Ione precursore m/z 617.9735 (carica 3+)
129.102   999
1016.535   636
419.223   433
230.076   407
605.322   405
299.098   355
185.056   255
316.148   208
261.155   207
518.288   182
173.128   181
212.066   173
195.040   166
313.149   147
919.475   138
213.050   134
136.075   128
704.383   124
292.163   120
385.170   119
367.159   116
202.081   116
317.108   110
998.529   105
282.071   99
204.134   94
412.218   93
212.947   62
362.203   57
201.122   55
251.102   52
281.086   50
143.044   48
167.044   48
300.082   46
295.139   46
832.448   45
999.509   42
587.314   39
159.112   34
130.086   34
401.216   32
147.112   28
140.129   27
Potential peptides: {"DNSLDYKPSQVSVGTGGK": "99%"}
Mods: none; Calculated mass: 1850.9010 Da; Precursor mass error: -1.3 ppm; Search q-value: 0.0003; Protein: aspartate transaminase (HYPDE_35948, N0BEB9); Location: 84-101; Residues whose order the peaks leave open: D1-N2, L4-K7, Q10-V11
Ion assignments: 129.102 is y1-H2O; 130.086 is y1-NH3; 136.075 is Y immonium; 147.112 is y1; 173.128 is internal SL-CO; 201.122 is internal SL; 202.081 is a2; 204.134 is y2; 212.066 is b2-H2O; 213.050 is b2-NH3; 230.076 is b2; 261.155 is y3; 292.163 is internal YK; 295.139 is internal PSQ-H2O; 299.098 is b3-H2O; 300.082 is b3-NH3; 313.149 is internal PSQ; 316.148 is internal SLD; 317.108 is b3; 362.203 is y4; 401.216 is y5-H2O; 412.218 is internal PSQV; 419.223 is y5; 518.288 is y6; 587.314 is y7-H2O; 605.322 is y7; 832.448 is y9; 919.475 is y10; 998.529 is y11-H2O; 999.509 is y11-NH3; 1016.535 is y11

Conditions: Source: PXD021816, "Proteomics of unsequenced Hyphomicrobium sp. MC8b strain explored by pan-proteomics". Source species: Hyphomicrobium sp. MC8b. Conditions of this sample: strain: MC8b; material: cells; medium: mineral minimal medium; time: exponential phase; genome: PRJEB40967. Proteolysis was carried out with trypsin. MS/MS acquired on Q Exactive HF.